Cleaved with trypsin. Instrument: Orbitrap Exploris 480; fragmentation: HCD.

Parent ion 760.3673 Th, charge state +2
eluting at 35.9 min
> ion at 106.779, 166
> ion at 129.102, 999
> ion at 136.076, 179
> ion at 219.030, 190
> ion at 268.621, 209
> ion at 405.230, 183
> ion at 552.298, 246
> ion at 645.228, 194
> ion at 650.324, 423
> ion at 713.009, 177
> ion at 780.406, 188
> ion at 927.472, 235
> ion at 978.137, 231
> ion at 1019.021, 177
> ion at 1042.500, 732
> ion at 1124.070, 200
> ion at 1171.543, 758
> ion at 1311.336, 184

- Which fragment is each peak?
  immonium Y 136.076; y3 405.230; y4 552.298; y10++ 650.324; y6 780.406; y7 927.472; y8 1042.500; y9 1171.543

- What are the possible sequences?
  1. GYKEDFIDFMVR (0.99)

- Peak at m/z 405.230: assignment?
  The ion observed at m/z 405.230 is y3. It represents the last 3 residues (MVR), charge 1+.